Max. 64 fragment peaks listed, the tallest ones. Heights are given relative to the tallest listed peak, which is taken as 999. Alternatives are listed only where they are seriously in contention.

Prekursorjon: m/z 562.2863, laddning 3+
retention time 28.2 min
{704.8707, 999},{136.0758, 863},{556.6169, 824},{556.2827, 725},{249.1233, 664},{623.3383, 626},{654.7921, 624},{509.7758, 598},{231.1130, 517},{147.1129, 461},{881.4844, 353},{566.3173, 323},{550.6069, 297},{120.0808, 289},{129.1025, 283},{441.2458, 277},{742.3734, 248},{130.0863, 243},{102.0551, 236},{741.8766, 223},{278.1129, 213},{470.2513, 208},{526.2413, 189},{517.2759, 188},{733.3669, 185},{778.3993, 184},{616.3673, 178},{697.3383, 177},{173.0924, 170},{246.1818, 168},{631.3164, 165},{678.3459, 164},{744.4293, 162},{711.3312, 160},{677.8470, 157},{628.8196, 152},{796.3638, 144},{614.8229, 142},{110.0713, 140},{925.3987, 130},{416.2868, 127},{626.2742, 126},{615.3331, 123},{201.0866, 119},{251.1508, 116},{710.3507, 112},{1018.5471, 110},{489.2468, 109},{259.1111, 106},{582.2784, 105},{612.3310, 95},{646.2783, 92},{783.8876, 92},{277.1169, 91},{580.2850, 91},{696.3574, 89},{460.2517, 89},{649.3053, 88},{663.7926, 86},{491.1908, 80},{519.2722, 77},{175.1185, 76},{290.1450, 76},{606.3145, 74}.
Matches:
#1 EFYNLHHQAEGLVK 0.99
Modifications: none
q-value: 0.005
Fragment annotation: 704.8707 -> y12^2+, 136.0758 -> imm. Y, 556.6169 -> prec-NH3^3+, 556.2827 -> prec-H2O^3+, 249.1233 -> a2, 623.3383 -> y11^2+, 654.7921 -> b11-H2O^2+, 509.7758 -> y9^2+, 147.1129 -> y1, 881.4844 -> y8, 566.3173 -> y10^2+, 120.0808 -> imm. F, 129.1025 -> y1-H2O, 441.2458 -> y8^2+, 130.0863 -> y1-NH3, 102.0551 -> a1, 278.1129 -> int(YN), 470.2513 -> y12^3+, 526.2413 -> b8-H2O^2+, 778.3993 -> y13^2+, 616.3673 -> y6, 173.0924 -> int(AE-CO), 246.1818 -> y2, 744.4293 -> y7, 711.3312 -> b12-H2O^2+, 614.8229 -> y11-NH3^2+, 110.0713 -> imm. H, 416.2868 -> y4, 615.3331 -> y11-NH3^2+ isotope, 201.0866 -> int(AE), 251.1508 -> int(LH), 1018.5471 -> y9, 259.1111 -> b2-H2O, 277.1169 -> b2, 696.3574 -> y12-NH3^2+, 663.7926 -> b11^2+, 519.2722 -> y13^3+

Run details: Sample conditions: run type: standard; material: synthetic tryptic peptide pool. The measurements used Orbitrap Fusion ETD as the mass spectrometer and HCD for fragmentation. These are synthetic peptides, not a digest.